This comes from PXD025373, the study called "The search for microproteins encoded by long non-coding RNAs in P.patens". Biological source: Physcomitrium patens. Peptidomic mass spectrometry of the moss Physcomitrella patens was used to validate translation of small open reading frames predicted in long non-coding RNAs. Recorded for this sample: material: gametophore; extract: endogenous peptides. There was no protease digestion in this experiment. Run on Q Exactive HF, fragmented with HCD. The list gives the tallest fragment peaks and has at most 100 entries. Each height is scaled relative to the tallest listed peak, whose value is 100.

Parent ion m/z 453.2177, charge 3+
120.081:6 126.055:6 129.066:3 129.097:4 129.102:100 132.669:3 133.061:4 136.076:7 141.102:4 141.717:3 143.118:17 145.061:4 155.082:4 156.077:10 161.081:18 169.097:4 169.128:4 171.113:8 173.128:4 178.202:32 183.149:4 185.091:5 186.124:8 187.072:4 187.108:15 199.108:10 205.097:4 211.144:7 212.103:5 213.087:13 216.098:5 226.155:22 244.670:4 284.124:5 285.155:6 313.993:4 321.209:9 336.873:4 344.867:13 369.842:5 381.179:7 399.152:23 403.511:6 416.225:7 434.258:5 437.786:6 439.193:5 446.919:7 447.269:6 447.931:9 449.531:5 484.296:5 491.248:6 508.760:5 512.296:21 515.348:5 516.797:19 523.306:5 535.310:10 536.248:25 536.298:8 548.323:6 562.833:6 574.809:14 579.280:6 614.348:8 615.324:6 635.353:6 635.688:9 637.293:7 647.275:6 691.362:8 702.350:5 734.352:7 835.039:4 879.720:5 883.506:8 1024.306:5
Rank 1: PDADPKPTPPADH - fairly confident
Mods: none; Molecular formula: C59H88N16O21; Explained intensity: 15%; Bonds covered: 9 of 12; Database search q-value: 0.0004; Taxon: Physcomitrium patens; Observed mass: 1356.631 Da
Explained peaks: 536.248 y5 | 399.152 b4 | 213.087 b2 | 156.077 y1 | 637.293 y6 | 734.352 y7 | 439.193 y4 | 284.124 b3 | 185.091 a2 | 508.760 b10(2+)